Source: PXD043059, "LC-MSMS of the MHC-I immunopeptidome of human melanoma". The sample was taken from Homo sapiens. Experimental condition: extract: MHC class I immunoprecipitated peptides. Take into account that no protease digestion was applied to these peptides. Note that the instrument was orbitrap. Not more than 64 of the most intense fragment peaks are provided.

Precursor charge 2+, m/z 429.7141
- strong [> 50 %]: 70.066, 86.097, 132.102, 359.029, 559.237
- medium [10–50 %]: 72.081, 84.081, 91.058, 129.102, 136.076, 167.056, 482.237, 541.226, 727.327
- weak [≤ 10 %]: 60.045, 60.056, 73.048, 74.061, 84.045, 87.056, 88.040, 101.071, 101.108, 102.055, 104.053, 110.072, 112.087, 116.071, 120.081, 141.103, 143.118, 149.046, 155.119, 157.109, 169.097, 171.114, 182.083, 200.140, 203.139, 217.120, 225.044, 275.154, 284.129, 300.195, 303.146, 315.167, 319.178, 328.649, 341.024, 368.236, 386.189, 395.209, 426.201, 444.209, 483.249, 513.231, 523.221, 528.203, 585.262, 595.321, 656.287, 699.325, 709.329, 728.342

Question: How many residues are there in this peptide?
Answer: The peptide has 8 residues.

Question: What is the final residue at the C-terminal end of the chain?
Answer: L/I, leucine or isoleucine.

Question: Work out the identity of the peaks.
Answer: 132.102 -> y1 +L; 203.139 -> y2 +A; 300.195 -> y3 +P; 200.140 -> b2 +KA; 315.167 -> b3 +D; 444.209 -> b4 +E; 559.237 -> b5 +D; 656.287 -> b6 +P; 328.649 -> b6²⁺; 727.327 -> b7 +A; 426.201 -> b4-H2O; 541.226 -> b5-H2O; 101.108 -> a1; 141.103 -> internal-PA-CO; 169.097 -> internal-PA; 70.066 -> immonium P; 84.045 -> immonium E-H2O; 84.081 -> immonium K-NH3; 86.097 -> immonium L/I; 88.040 -> immonium D; 102.055 -> immonium E

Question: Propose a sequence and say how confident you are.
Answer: KADEDPAL, firm

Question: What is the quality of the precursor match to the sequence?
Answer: Theoretical m/z = 429.7138, thus error = +0.7 ppm.

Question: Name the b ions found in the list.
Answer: b2, b3, b4, b5, b6 and b7.

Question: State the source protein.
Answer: Phosphatidylinositol transfer protein beta isoform (PITPNB, P48739), residues 155 to 162.

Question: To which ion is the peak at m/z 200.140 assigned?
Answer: m/z 200.140, ion b2, the first 2 residues (KA), charge 1+.